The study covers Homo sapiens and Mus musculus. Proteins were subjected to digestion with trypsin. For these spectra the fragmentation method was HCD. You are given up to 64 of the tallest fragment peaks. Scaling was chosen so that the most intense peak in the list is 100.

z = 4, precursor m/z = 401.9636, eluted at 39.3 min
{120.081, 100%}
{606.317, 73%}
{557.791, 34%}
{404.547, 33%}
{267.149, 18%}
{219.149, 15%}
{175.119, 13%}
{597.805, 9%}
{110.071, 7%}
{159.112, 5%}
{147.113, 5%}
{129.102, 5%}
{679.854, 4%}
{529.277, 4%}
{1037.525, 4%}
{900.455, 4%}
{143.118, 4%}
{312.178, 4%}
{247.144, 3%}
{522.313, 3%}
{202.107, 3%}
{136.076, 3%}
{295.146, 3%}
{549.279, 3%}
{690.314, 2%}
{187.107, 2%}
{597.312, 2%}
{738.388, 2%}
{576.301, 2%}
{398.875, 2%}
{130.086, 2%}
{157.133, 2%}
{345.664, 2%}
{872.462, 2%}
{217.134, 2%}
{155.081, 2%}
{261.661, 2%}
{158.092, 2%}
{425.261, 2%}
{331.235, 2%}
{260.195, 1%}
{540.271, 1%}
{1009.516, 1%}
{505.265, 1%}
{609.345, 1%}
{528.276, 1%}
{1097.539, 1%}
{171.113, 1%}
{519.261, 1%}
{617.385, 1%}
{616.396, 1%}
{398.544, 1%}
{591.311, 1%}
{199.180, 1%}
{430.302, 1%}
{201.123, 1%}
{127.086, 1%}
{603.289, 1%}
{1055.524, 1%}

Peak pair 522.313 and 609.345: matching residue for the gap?
The residue matching the gap of 87.032 is serine (S), residue mass 87.032.

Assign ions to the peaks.
175.119 [y1], 312.178 [y2], 425.261 [y3], 522.313 [y4], 261.661 [y4²⁺], 609.345 [y5], 738.388 [y6], 529.277 [y8²⁺], 557.791 [y9²⁺], 606.317 [y10²⁺], 404.547 [y10³⁺], 679.854 [y11²⁺], 247.144 [b2], 158.092 [y1-NH3], 1097.539 [y9-NH3], 549.279 [y9-NH3²⁺], 597.312 [y10-H2O²⁺], 597.805 [y10-NH3²⁺], 219.149 [a2], 127.086 [PG-CO internal], 155.081 [PG internal], 603.289 [PGYRE internal], 110.071 [Imm-H], 120.081 [Imm-F], 136.076 [Imm-Y]

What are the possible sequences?
VFFPGYRESPLHR
Conf.: 99%
Lower-ranked matches: none

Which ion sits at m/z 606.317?
The m/z 606.317 peak is y10²⁺, meaning the last 10 residues (PGYRESPLHR), charge 2+.